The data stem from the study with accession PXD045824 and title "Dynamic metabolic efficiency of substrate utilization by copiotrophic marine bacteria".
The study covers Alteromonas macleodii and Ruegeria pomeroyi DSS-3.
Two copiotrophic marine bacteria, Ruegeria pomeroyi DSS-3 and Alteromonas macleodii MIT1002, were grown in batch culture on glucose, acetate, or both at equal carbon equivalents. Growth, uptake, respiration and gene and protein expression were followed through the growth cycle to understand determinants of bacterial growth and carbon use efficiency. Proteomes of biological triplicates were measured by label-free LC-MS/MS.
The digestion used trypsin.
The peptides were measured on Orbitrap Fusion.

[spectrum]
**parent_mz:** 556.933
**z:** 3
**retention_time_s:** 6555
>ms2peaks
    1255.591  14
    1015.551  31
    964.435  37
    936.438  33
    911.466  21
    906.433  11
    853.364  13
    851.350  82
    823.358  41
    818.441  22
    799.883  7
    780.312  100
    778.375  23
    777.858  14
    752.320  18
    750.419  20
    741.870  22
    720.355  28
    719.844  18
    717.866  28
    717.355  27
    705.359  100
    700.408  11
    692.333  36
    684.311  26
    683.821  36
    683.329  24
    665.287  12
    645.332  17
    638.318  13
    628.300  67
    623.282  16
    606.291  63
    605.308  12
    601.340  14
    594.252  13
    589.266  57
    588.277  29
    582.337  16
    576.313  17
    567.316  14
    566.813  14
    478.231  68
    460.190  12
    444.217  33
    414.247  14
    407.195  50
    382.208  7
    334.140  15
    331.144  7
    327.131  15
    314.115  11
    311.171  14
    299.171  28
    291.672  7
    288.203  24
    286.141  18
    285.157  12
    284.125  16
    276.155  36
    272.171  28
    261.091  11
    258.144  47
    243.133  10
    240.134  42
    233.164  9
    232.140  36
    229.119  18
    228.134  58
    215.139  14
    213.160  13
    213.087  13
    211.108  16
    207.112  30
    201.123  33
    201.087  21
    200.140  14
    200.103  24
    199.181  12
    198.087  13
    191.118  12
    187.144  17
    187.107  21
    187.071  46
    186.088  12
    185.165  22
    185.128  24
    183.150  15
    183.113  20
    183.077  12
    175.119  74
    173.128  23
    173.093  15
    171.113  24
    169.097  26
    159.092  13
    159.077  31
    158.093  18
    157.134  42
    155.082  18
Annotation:
276.155: y2
407.195: y3
478.231: y4
606.291: y5
705.359: y6
818.441: y7
1255.591: y12
628.300: y12++
692.333: y13++
741.870: y14++
187.071: b2
286.141: b3
780.312: b8
851.350: b9
964.435: b10
588.277: y5-H2O
589.266: y5-NH3
683.329: y13-H2O++
683.821: y13-NH3++
159.077: a2
258.144: a3
752.320: a8
823.358: a9
936.438: a10
285.157: int VQG
299.171: int VQA
331.144: int QAM
Leading candidate: ADVQGSAEAIVQAMEK + a sodium ion in place of a proton (+21.982 Da) (site open)
Confidence in the match: fairly high
Protein: Translation initiation factor IF-2 (infB, Q5LWL4); Protein's organism: Ruegeria pomeroyi; Neutral mass: 1667.777 Da